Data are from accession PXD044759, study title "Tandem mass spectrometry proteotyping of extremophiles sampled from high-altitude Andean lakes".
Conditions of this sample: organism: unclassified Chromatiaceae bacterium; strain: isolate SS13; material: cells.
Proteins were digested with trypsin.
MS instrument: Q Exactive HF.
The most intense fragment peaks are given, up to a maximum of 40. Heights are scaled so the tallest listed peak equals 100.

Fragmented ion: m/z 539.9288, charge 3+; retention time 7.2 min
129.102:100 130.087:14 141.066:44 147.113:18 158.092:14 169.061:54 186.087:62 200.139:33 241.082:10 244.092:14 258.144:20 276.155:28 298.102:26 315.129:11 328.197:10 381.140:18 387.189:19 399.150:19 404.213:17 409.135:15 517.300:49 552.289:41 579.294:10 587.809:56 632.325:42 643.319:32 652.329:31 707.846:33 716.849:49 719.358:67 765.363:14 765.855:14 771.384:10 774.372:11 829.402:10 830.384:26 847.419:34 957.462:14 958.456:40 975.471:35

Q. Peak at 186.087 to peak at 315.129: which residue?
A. The residue mass of glutamate (E) is 129.043, which matches the gap of 129.042.

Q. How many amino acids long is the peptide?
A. Its length is 14 residues.

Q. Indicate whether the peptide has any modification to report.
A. No reportable modification.

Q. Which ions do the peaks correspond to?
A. 129.102: y(1)-H2O | 130.087: y(1)-NH3 | 147.113: y(1) | 158.092: a(2) | 169.061: b(2)-NH3 | 186.087: b(2) | 200.139: internal-AK | 244.092: internal-NE | 258.144: y(2)-H2O | 276.155: y(2) | 298.102: b(3)-NH3 | 315.129: b(3) | 328.197: internal-AKQ | 387.189: y(3)-NH3 | 404.213: y(3) | 517.300: y(4) | 552.289: y(9) 2+ | 579.294: y(10)-NH3 2+ | 587.809: y(10) 2+ | 632.325: y(5) | 643.319: y(11)-H2O 2+ | 652.329: y(11) 2+ | 707.846: y(12)-H2O 2+ | 716.849: y(12) 2+ | 719.358: y(6) | 765.363: y(13)-NH3 2+ | 829.402: y(7)-H2O | 830.384: y(7)-NH3 | 847.419: y(7) | 957.462: y(8)-H2O | 958.456: y(8)-NH3 | 975.471: y(8)

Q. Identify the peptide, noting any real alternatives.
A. ANEEAKQQSDLQEK (99%)

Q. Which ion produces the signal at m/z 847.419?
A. That peak, m/z 847.419, is y(7): the last 7 residues (QSDLQEK), charge 1+.

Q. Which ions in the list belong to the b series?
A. b2 and b3.

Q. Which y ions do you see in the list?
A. y1, y2, y3, y4, y5, y6, y7, y8, y9, y10, y11 and y12.